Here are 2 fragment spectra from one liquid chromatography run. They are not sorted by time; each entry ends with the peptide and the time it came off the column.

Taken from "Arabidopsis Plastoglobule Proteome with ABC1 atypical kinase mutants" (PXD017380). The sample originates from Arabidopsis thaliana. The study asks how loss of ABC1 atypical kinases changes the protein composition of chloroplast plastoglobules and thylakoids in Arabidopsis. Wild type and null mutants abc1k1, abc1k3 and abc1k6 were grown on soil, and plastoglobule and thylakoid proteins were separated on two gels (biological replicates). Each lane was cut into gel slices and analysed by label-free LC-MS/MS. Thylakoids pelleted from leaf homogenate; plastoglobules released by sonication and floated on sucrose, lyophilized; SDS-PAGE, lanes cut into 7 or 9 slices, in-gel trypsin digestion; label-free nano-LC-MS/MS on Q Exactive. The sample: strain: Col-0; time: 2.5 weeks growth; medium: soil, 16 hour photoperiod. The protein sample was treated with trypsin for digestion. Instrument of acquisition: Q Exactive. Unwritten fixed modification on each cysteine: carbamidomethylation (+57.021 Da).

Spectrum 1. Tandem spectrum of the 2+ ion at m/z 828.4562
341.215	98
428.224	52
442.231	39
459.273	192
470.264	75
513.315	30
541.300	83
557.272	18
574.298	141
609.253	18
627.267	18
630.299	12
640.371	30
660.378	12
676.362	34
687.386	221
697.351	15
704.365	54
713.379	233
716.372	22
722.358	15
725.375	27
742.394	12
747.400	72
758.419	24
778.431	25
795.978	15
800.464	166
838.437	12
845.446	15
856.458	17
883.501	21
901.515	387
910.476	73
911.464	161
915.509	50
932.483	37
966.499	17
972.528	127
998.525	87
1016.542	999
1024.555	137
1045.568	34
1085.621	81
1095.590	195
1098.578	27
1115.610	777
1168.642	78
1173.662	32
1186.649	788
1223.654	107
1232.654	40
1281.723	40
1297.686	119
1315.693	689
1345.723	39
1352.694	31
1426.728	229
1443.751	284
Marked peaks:
y4: 459.273
y5 +D: 574.298
y6 +L: 687.386
y7 +L: 800.464
y8 +T: 901.515
y9 +D: 1016.542
y10 +V: 1115.610
y11 +A: 1186.649
y12 +E: 1315.693
y13 +Q: 1443.751
b4: 470.264
b5 +A: 541.300
b6 +V: 640.371
y5-NH3: 557.272
y8-H2O: 883.501
y9-H2O: 998.525
y10-NH3: 1098.578
y11-H2O: 1168.642
y12-H2O: 1297.686
y13-NH3: 1426.728
y13-H2O++: 713.379
b8-H2O: 838.437
Possible sequences:
1) LVQEAVDTLLDNGIR | 0.99
Probable co-eluting peptide: IITHPNFNGNTLDNDIMLIKLSSPATLNSR (4+, m/z 828.19): y7 758.419, y9 932.483, y10 1045.568, y11 1173.662
tR = 41.5 min

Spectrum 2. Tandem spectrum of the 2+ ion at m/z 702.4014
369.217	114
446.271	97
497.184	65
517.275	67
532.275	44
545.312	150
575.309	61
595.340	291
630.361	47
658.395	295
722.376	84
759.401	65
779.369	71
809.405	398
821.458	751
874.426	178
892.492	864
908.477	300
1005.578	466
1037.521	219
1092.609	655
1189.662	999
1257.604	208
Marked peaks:
y4: 545.312
y5 +L: 658.395
y6 +Y: 821.458
y7 +A: 892.492
y8 +L: 1005.578
y9 +S: 1092.609
y10 +P: 1189.662
y10++: 595.340
internal PSLA: 369.217
Possible sequences:
1) ITPSLAYLEQIR | 0.99
Probable co-eluting peptide: AKENAPCIVFVDEIDAVGR (3+, m/z 701.69): y5 517.275, y6 630.361, y7 759.401, y8 874.426
tR = 39.3 min